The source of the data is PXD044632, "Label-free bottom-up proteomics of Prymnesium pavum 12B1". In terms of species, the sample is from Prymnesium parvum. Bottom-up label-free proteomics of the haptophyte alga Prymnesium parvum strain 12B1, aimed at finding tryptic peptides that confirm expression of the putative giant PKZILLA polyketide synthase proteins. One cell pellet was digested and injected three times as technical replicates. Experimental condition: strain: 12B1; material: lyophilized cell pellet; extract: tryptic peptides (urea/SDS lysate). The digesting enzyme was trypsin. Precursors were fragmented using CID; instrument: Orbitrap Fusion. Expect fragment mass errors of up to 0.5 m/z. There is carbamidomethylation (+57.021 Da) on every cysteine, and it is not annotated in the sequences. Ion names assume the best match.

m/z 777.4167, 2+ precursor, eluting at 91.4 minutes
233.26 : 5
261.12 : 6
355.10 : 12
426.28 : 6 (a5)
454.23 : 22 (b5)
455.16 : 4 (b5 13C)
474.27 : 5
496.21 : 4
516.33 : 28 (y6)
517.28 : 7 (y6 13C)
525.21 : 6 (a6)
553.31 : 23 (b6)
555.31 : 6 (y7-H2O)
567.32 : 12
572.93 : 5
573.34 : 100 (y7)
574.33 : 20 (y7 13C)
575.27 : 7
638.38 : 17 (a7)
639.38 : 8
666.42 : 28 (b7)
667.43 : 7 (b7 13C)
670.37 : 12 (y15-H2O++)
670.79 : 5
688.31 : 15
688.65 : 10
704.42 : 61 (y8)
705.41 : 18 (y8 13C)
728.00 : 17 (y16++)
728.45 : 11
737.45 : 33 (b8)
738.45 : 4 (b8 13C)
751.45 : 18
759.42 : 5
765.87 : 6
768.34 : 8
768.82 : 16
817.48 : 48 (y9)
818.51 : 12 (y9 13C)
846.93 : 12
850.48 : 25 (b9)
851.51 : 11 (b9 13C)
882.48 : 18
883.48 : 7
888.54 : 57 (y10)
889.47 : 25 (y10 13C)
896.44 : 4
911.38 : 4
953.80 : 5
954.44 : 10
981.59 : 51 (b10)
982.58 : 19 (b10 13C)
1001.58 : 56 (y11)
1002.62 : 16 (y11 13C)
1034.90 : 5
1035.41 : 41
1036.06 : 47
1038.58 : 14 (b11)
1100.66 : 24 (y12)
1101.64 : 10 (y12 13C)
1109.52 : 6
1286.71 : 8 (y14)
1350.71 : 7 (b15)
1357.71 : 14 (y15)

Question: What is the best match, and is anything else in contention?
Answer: VPAGEVLALMGPSGAGK 99%

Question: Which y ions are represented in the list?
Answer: y6, y7, y8, y9, y10, y11, y12, y14, y15 and y16.